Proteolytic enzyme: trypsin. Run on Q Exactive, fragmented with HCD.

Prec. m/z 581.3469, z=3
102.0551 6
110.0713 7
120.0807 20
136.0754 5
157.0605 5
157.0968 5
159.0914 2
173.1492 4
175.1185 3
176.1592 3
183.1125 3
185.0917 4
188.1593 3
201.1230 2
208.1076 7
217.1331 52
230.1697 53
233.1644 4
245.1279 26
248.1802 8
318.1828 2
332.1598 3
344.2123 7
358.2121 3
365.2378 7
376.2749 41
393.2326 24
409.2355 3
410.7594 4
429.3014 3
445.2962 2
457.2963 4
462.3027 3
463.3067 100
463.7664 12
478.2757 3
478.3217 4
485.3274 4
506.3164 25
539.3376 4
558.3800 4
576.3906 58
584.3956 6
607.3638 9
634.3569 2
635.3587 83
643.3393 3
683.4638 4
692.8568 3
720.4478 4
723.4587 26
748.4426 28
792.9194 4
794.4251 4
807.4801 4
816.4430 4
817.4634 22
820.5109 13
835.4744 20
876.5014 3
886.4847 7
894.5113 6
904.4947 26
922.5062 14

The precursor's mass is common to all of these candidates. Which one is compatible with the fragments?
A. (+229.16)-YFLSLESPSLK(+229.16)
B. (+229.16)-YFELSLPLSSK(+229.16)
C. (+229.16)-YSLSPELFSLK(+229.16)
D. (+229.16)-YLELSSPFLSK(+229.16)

It's D: (+229.16)-YLELSSPFLSK(+229.16). The b and y ion matches total 3 for A, 3 for B, 4 for C and 12 for D.

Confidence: fairly high
Annotation:
- y2, 463.3067
- b3, 635.3587
- y3, 576.3906
- intact tag, 230.1697
- internal PF-CO, 217.1331
- y1, 376.2749
- b4, 748.4426
- internal PF, 245.1279
- y4, 723.4587
- b6-H2O, 904.4947
- b2, 506.3164
- b1, 393.2326
- b5-H2O, 817.4634
- b5, 835.4744
- imm F, 120.0807
- b6, 922.5062
- y5, 820.5109
- a3, 607.3638
- a1, 365.2378
- a6, 894.5113
- imm E, 102.0551
- imm Y, 136.0754
- internal SP-CO, 157.0968
- a4, 720.4478
- y5²⁺, 410.7594
- internal SP, 185.0917
- a5, 807.4801
- a2, 478.3217
- y3-H2O, 558.3800
- internal LS-H2O, 183.1125
- internal SPF, 332.1598
- internal PFL, 358.2121
- y2-H2O, 445.2962
- internal LS, 201.1230